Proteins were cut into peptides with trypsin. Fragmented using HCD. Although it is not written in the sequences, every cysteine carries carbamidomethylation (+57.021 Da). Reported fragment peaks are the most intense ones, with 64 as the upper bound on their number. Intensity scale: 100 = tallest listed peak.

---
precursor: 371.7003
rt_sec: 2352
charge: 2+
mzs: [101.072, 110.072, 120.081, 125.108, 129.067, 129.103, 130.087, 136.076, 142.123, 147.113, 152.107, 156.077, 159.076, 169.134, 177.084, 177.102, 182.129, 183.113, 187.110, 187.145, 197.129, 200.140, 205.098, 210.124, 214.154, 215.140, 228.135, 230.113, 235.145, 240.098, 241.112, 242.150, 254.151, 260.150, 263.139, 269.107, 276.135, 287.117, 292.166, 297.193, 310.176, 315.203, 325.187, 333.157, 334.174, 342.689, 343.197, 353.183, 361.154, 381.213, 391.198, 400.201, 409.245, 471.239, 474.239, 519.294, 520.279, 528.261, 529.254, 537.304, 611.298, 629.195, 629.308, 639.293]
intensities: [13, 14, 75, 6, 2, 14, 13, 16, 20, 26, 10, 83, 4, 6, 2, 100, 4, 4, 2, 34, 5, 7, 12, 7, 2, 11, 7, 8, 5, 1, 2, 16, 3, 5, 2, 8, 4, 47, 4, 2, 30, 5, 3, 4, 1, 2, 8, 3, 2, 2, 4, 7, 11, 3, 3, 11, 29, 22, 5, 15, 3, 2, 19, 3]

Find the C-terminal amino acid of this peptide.
Histidine, i.e. H.

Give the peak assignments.
156.077: y1 +H | 287.117: y2 +M | 400.201: y3 +I | 471.239: y4 +A | 528.261: y5 +G | 629.308: y6 +T | 215.140: b2 +LT | 343.197: b4 +GA | 269.107: y2-H2O | 611.298: y6-H2O | 197.129: b2-H2O | 254.151: b3-H2O | 325.187: b4-H2O | 187.145: a2 | 315.203: a4 | 230.113: int. TGA | 242.150: int. GAI | 110.072: imm. H

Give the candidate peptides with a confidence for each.
LTGAIMH
Probability: 0.99

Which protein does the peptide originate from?
Myosin-6 (MYH6, P13533), residues 353 to 359 (other genes whose proteins hold it: 2).

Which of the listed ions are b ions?
b2 and b4.